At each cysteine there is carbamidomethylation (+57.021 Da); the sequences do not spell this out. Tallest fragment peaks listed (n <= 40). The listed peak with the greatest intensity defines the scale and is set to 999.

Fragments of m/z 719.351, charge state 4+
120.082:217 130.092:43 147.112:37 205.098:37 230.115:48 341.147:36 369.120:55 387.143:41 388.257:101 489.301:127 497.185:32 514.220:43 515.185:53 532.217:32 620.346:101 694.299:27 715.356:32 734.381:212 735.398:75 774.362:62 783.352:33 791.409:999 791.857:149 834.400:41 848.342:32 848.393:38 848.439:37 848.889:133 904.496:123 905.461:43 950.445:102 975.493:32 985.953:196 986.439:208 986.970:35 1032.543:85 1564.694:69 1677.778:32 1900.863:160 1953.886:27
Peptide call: ETAGTHDADRGQQGTGLFGALGNMTGAIK
Reliability: strong, 90%
Alternative assignments: none in contention
PTMs: none
Chemical formula: C119H192N38O43S
Monoisotopic mass: 2873.3726 Da
Share of listed intensity explained: 69%
Bond coverage: 11 of 28
Measured neutral mass: 2873.375 Da
Residues the ladder does not order: E1-G16, G26-I28
Peak identities: y1+ at 147.112 | y4+ at 388.257 | y5+ at 489.301 | y6+ at 620.346 | y7+ at 734.381 | y8+ at 791.409 | y9+ at 904.496 | y11+ at 1032.543 | b16++ at 791.857 | b17++ at 848.393 | b19++ at 950.445 | b20++ at 985.953 | b4-H2O+ at 341.147 | b16-H2O+ at 1564.694 | b17-H2O+ at 1677.778 | b20-NH3+ at 1953.886 | internal FG at 205.098 | internal TAG at 230.115 | imm F at 120.082

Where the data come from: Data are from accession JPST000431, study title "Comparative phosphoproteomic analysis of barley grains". Embryos isolated from barley seeds; protein extraction, trypsin digestion, phosphopeptide enrichment by HAMMOC (hydroxy acid-modified metal oxide chromatography); LC-MS/MS on a TripleTOF 5600. The sample: organism: Hordeum vulgare; material: seed embryo; extract: phosphopeptide enrichment (HAMMOC). Cleavage enzyme: trypsin. Instrument | TripleTOF 5600.